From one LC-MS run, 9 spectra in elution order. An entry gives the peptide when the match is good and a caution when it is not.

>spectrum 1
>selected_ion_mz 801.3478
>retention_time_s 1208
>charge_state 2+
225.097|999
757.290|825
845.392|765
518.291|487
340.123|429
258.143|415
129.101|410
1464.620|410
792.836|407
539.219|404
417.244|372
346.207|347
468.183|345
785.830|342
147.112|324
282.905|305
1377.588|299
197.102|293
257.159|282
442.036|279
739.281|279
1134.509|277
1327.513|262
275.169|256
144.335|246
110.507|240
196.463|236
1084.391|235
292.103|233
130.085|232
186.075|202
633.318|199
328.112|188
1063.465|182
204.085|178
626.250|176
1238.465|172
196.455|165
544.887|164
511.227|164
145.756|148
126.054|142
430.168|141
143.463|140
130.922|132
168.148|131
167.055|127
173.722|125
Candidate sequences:
1) HSDQASMPDDTAAQK, probability 99%
Modifications: none
Precursor error: +1.4 ppm
Intensity explained: 74%
Cleavages seen: 13 of 14
Neutral mass: 1600.681 Da
What each peak is: {"147.112": "y1", "275.169": "y2", "346.207": "y3", "417.244": "y4", "518.291": "y5", "633.318": "y6", "845.392": "y8", "1063.465": "y10", "1134.509": "y11", "1377.588": "y13", "1464.620": "y14", "225.097": "b2", "340.123": "b3", "468.183": "b4", "539.219": "b5", "626.250": "b6", "757.290": "b7", "1084.391": "b10", "1327.513": "b13", "129.101": "y1-H2O", "130.085": "y1-NH3", "257.159": "y2-H2O", "258.143": "y2-NH3", "739.281": "b7-H2O", "1238.465": "b12-H2O", "197.102": "a2", "511.227": "a5", "792.836": "prec-NH3++", "328.112": "PDD internal"}

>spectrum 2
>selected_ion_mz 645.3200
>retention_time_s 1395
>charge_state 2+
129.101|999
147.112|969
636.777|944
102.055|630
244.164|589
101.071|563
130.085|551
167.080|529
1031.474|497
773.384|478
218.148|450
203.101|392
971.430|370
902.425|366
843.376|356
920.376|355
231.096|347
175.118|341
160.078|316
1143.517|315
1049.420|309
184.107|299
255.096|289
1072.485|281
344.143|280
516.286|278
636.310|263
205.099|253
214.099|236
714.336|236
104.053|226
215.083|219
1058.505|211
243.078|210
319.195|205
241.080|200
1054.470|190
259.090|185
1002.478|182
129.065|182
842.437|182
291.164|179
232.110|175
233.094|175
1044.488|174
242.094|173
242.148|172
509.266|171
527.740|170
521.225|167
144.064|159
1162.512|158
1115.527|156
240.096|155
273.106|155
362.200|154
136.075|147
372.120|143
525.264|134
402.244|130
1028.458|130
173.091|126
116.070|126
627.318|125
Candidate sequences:
1) LPPAGYDEQTAK, probability 60%
Neutral mass: 1288.625 Da
What each peak is: {"147.112": "y1", "218.148": "y2", "319.195": "y3", "714.336": "b7", "843.376": "b8", "971.430": "b9", "1072.485": "b10", "1143.517": "b11", "129.101": "y1-H2O", "130.085": "y1-NH3", "1054.470": "b10-H2O", "1044.488": "a10", "1115.527": "a11", "636.310": "prec-H2O++", "101.071": "immonium Q", "102.055": "immonium E", "136.075": "immonium Y"}

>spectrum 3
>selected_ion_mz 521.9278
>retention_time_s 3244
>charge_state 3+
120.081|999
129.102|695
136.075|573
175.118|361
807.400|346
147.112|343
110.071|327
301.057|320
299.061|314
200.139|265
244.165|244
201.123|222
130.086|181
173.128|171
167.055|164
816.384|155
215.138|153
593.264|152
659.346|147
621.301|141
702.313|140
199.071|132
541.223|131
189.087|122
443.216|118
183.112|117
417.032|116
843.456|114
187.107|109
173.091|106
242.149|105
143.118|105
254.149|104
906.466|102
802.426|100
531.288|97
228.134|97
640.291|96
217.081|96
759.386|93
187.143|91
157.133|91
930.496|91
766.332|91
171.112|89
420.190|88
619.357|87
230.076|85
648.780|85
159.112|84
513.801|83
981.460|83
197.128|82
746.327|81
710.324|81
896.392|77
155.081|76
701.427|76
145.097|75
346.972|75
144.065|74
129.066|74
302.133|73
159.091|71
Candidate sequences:
1) QDLSDVVSVC(+57.02)EGKK, probability 90%
Modifications: carbamidomethylation on C10
Precursor error: +0.4 ppm
Intensity explained: 19%
Cleavages seen: 4 of 13
Neutral mass: 1562.762 Da
What each peak is: {"147.112": "y1", "621.301": "y5", "807.400": "y7", "906.466": "y8", "129.102": "y1-H2O", "130.086": "y1-NH3", "541.223": "b5-H2O", "640.291": "b6-H2O"}

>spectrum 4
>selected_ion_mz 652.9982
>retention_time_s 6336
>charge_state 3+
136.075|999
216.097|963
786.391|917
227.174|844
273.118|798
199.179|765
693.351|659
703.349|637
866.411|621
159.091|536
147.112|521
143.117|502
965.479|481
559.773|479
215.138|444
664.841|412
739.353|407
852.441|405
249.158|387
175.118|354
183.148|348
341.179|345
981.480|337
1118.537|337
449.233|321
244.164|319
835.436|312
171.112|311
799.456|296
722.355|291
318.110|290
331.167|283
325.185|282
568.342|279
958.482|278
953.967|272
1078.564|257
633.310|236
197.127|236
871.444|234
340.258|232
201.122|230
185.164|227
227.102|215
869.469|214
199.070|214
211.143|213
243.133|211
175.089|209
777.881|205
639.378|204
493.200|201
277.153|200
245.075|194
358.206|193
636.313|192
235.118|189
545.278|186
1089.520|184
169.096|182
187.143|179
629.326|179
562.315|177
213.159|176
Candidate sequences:
1) TNGIWGPIHELGHNQQR, probability 99%
Modifications: none
Precursor error: +0.7 ppm
Intensity explained: 34%
Cleavages seen: 11 of 16
Neutral mass: 1955.973 Da
What each peak is: {"175.118": "y1", "545.278": "y4", "739.353": "y6", "852.441": "y7", "981.480": "y8", "1118.537": "y9", "559.773": "y9++", "664.841": "y11++", "693.351": "y12++", "786.391": "y13++", "871.444": "y15++", "216.097": "b2", "273.118": "b3", "777.881": "y13-NH3++", "199.070": "b2-NH3", "958.482": "b9-H2O", "159.091": "immonium W"}

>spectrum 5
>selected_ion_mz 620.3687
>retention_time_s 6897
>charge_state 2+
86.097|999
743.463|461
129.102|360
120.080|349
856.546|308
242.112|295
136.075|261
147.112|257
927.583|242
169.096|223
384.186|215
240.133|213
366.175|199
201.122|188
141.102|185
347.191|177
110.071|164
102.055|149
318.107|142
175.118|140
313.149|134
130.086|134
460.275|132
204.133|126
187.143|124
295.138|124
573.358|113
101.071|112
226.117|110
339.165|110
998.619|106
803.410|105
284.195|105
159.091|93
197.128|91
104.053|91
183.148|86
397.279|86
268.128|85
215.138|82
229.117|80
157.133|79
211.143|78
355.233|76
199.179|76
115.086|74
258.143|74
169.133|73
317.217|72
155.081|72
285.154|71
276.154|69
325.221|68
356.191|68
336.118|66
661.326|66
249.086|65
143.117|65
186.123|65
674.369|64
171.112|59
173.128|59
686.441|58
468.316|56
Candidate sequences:
1) SGPAAIGILLAEK, probability 99%
Modifications: none
Precursor error: -0.5 ppm
Intensity explained: 64%
Cleavages seen: 10 of 12
Neutral mass: 1238.723 Da
What each peak is: {"147.112": "y1", "276.154": "y2", "347.191": "y3", "460.275": "y4", "573.358": "y5", "686.441": "y6", "743.463": "y7", "856.546": "y8", "927.583": "y9", "998.619": "y10", "242.112": "b3", "313.149": "b4", "384.186": "b5", "129.102": "y1-H2O", "130.086": "y1-NH3", "258.143": "y2-H2O", "295.138": "b4-H2O", "366.175": "b5-H2O", "285.154": "a4", "356.191": "a5", "141.102": "PA-CO internal", "143.117": "IG-CO internal", "155.081": "GP internal", "169.096": "PA internal", "171.112": "IG internal", "226.117": "GPA internal", "240.133": "PAA internal", "284.195": "IGI internal", "355.233": "AIGI internal", "397.279": "IGIL internal", "86.097": "immonium L/I", "102.055": "immonium E"}

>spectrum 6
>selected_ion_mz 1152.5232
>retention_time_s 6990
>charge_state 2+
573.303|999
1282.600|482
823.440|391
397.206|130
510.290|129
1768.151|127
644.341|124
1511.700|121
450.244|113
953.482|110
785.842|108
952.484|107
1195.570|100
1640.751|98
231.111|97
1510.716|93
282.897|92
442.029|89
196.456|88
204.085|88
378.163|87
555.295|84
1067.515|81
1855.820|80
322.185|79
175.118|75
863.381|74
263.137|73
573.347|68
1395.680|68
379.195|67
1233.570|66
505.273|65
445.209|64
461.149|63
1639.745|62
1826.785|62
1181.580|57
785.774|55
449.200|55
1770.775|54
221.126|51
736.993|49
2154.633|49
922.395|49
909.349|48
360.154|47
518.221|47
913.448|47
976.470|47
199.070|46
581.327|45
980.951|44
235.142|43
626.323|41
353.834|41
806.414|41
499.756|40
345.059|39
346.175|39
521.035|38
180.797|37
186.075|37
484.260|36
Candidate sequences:
1) FTEASEEDISQDEPYLQFR, probability 99%
Modifications: none
Precursor error: +3.8 ppm
Intensity explained: 40%
Cleavages seen: 13 of 18
Neutral mass: 2303.032 Da
What each peak is: {"175.118": "y1", "322.185": "y2", "450.244": "y3", "823.440": "y6", "952.484": "y7", "1067.515": "y8", "1195.570": "y9", "1282.600": "y10", "1395.680": "y11", "1510.716": "y12", "1639.745": "y13", "1855.820": "y15", "378.163": "b3", "449.200": "b4", "909.349": "b8", "806.414": "y6-NH3", "231.111": "b2-H2O", "360.154": "b3-H2O", "518.221": "b5-H2O", "221.126": "a2", "461.149": "SEED internal", "953.482": "y7 13C", "1640.751": "y13 13C"}

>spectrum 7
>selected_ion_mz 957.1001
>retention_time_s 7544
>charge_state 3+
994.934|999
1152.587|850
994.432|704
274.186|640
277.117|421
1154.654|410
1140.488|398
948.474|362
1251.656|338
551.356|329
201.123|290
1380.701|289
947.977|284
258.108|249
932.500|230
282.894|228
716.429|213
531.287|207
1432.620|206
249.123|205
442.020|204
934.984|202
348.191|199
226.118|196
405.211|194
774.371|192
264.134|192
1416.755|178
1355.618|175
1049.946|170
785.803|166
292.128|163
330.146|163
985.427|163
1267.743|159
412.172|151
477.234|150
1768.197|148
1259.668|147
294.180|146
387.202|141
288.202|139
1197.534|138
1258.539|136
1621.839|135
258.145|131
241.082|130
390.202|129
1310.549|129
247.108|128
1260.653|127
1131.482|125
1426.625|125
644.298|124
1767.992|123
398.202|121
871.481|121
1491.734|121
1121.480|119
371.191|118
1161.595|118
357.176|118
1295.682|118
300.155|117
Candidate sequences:
1) SIFEIYEPSELESSHMTDQDNEIR, probability 90%
Modifications: none
Precursor error: +0.9 ppm
Intensity explained: 31%
Cleavages seen: 11 of 23
Neutral mass: 2868.278 Da
What each peak is: {"288.202": "y2", "531.287": "y4", "774.371": "y6", "1121.480": "y9", "1258.539": "y10", "1432.620": "y12", "994.432": "y17++", "1140.488": "y19++", "201.123": "b2", "348.191": "b3", "477.234": "b4", "985.427": "y17-H2O++", "1049.946": "y18-H2O++", "1131.482": "y19-H2O++", "357.176": "NEI internal", "390.202": "IFE internal", "994.934": "y17++ 13C"}

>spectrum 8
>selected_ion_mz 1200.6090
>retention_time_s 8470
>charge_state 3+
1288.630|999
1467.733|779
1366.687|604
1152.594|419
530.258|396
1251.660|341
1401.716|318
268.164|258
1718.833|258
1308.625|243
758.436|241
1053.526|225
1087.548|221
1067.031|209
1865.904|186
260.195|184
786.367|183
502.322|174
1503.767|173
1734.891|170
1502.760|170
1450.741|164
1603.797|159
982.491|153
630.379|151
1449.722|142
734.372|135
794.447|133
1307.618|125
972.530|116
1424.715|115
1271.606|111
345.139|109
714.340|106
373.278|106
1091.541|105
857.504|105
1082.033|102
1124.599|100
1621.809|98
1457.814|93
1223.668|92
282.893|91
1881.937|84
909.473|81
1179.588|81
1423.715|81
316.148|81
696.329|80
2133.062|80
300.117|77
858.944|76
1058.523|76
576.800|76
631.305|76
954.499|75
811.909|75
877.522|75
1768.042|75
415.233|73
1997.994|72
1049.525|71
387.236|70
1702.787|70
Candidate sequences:
1) ASGEIDGRPVAVVDTPGLFDTTLSNDDVQQELLK, probability 99%
Modifications: none
Precursor error: +1.4 ppm
Intensity explained: 80%
Cleavages seen: 23 of 33
Neutral mass: 3598.805 Da
What each peak is: {"260.195": "y2", "373.278": "y3", "502.322": "y4", "630.379": "y5", "758.436": "y6", "857.504": "y7", "972.530": "y8", "1087.548": "y9", "1288.630": "y11", "1401.716": "y12", "1502.760": "y13", "1603.797": "y14", "1718.833": "y15", "1865.904": "y16", "2133.062": "y19", "1067.031": "y19++", "345.139": "b4", "786.367": "b8", "982.491": "b10", "1053.526": "b11", "1152.594": "b12", "576.800": "b12++", "1251.660": "b13", "1366.687": "b14", "1467.733": "b15", "734.372": "b15++", "1621.809": "b17", "1734.891": "b18", "1049.525": "b21++", "1271.606": "y11-NH3", "1058.523": "y19-NH3++", "1449.722": "b15-H2O", "858.944": "b18-H2O++", "954.499": "a10", "1124.599": "a12", "1223.668": "a13", "268.164": "PVA internal", "316.148": "VDT internal", "415.233": "PGLF internal", "530.258": "PGLFD internal", "631.305": "PGLFDT internal", "1503.767": "y13 13C"}

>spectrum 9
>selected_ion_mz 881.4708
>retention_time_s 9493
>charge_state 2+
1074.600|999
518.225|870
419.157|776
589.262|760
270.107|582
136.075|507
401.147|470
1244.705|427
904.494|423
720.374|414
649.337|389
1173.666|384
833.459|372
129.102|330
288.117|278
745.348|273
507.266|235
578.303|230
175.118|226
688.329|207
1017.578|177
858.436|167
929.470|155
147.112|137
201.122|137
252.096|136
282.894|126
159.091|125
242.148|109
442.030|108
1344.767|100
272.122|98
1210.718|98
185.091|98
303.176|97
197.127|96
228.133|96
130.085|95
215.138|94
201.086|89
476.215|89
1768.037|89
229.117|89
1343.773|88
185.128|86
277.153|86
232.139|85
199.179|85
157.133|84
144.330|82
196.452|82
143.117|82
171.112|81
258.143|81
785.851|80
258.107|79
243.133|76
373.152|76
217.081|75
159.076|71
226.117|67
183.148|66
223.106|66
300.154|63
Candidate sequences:
1) (+42.01)-ASSMVAVGLALAAAGFAGR, probability 99%
Modifications: acetylation on the N-terminus
Precursor error: +1.5 ppm
Intensity explained: 73%
Cleavages seen: 16 of 18
Neutral mass: 1760.927 Da
What each peak is: {"175.118": "y1", "232.139": "y2", "303.176": "y3", "507.266": "y5", "578.303": "y6", "649.337": "y7", "720.374": "y8", "833.459": "y9", "904.494": "y10", "1017.578": "y11", "1074.600": "y12", "1173.666": "y13", "1244.705": "y14", "1343.773": "y15", "201.086": "b2", "288.117": "b3", "419.157": "b4", "518.225": "b5", "589.262": "b6", "688.329": "b7", "745.348": "b8", "858.436": "b9", "929.470": "b10", "270.107": "b3-H2O", "401.147": "b4-H2O", "143.117": "VA-CO internal", "157.133": "LA-CO internal", "171.112": "VA internal", "185.128": "LA internal", "228.133": "AVG internal", "242.148": "GLA internal", "1344.767": "y15 13C"}

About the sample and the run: The sample was sourced from Sparus aurata. Skin mucus diluted, solubilised with DTT/EDTA buffer, cleaned up with a 2D clean-up kit, SP3 preparation, trypsin/LysC digestion; nanoLC C18 (50 cm) on Q Exactive, positive DDA top-10 HCD. Experimental condition: material: skin mucus; treatment: hypoxia. The digesting enzyme was trypsin. Analysis was carried out on Q Exactive.